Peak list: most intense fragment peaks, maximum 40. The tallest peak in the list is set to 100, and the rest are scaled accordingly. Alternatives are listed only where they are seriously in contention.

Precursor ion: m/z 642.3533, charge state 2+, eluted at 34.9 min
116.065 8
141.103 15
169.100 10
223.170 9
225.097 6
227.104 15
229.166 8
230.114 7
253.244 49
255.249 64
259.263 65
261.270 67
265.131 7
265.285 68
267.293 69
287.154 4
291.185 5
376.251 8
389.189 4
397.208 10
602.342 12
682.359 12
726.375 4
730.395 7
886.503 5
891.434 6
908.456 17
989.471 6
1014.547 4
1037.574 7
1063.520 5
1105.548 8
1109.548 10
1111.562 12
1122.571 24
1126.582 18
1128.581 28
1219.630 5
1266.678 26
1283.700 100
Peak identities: 230.114 (y2 +PN); 682.359 (y6); 908.456 (y8 +PE); 376.251 (b1 +[TMTpro]-A); 602.342 (b3 +PE); 730.395 (b4 +Q); 886.503 (b5 +R); 891.434 (y8-NH3); 1037.574 (b7-NH3); 1283.700 (precursor)
Proposed peptide: [TMTpro]-APEQRPAPN
ID confidence: 70%
Also possible: something unlisted, probability 30%
Precursor neutral mass: 1282.692 Da

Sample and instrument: Sample species: Cricetulus griseus. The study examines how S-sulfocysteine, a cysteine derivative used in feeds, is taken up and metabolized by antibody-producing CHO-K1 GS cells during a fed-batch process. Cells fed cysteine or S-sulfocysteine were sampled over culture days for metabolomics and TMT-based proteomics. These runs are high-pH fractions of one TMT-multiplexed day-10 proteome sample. Sample conditions: run type: fraction series; strain: CHO-K1 GS; material: cells; extract: tryptic peptides, high pH reversed-phase fraction; fraction: fraction 1. The proteins were cleaved with trypsin. The peptides were measured on timsTOF Pro.